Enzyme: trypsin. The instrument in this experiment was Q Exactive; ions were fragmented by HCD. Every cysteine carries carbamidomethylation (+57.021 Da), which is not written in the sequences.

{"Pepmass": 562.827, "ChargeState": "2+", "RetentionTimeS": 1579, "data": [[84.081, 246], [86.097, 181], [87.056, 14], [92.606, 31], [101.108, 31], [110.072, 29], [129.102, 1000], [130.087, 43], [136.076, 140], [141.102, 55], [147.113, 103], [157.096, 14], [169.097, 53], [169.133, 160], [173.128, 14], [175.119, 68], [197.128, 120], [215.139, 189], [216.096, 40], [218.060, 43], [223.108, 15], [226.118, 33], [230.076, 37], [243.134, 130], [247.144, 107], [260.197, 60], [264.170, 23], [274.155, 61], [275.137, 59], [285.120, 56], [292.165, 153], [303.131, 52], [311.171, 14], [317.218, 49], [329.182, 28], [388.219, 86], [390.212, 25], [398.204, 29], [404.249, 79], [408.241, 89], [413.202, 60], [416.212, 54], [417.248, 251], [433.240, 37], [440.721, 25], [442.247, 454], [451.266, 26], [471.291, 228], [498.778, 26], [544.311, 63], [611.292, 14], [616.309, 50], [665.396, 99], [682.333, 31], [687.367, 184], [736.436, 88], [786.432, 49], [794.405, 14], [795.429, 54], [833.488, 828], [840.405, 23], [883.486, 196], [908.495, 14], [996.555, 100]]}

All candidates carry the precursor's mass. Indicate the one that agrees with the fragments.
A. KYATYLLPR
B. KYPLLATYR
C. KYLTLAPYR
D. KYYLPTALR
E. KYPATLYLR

E fits best. How many b and y ions does each candidate match? 6 for A, 7 for B, 6 for C, 6 for D and 9 for E.

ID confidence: 0.99
Fragment ions: 833.488 y7 | 442.247 b4-H2O | 417.248 y7++ | 84.081 imm(K-NH3) | 215.139 int TL | 86.097 imm(L/I) | 292.165 b2 | 136.076 imm(Y) | 197.128 int TL-H2O | 996.555 y8 | 665.396 y5 | 408.241 y7-H2O++ | 736.436 y6 | 175.119 y1 | 274.155 b2-H2O | 275.137 b2-NH3 | 141.102 int PA-CO | 169.097 int PA | 101.108 a1 | 329.182 b6-NH3++ | 451.266 y3 | 498.778 y8++ | 264.170 a2
Likely co-fragmented peptide: IEPVTDPNLK, 2+, precursor 563.31. Ions: 147.113 y1 | 243.134 b2 | 260.197 y2 | 471.291 y4 | 687.367 y6 | 786.432 y7 | 883.486 y8